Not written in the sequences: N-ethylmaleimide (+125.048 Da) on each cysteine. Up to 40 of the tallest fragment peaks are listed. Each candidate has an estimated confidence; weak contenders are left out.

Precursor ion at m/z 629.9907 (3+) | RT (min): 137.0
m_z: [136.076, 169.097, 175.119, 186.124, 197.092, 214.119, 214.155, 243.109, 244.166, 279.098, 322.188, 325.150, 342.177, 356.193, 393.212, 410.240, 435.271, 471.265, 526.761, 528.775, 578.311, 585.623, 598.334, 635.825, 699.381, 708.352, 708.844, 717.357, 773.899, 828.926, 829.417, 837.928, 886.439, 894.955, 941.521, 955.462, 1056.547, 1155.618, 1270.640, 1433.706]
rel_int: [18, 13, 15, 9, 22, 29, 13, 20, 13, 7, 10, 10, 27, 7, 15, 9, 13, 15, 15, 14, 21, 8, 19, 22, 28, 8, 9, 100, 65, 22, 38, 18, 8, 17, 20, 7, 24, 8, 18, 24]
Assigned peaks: 717.357 -> y11++ | 773.899 -> y12++ | 829.417 -> y13-NH3++ | 214.119 -> b2 | 699.381 -> y5 | 342.177 -> b3 | 1433.706 -> y11 | 1056.547 -> y8 | 635.825 -> y10++ | 828.926 -> y13-H2O++ | 197.092 -> b2-NH3 | 578.311 -> y9++ | 243.109 -> int(NQ) | 941.521 -> y7 | 598.334 -> y4 | 837.928 -> y13++ | 1270.640 -> y10 | 136.076 -> imm(Y) | 894.955 -> y14++ | 471.265 -> y7++ | 175.119 -> y1 | 393.212 -> int(KTY) | 528.775 -> y8++ | 435.271 -> y3 | 325.150 -> b3-NH3 | 322.188 -> y2 | 186.124 -> a2 | 708.844 -> y11-NH3++ | 708.352 -> y11-H2O++ | 1155.618 -> y9 | 886.439 -> y14-NH3++ | 279.098 -> int(YD) | 356.193 -> int(NQI)
First choice: VNQIYDVDNKTYLFR, very high
Molecular formula: C86H130N22O26; Theoretical neutral mass: 1886.9527 Da; Precursor error: -1.3 ppm; Share of listed intensity explained: 90%; Observed mass: 1886.950 Da; Order not fixed by the main ion series: N9-K10

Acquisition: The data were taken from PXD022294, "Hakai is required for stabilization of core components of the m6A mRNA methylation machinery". The sample derives from Drosophila melanogaster. Conditions of this sample: strain: S2R+; material: cells; genotype: control knockdown (lacZ dsRNA). Protein cleavage by trypsin. Measured on Q Exactive Plus (HCD).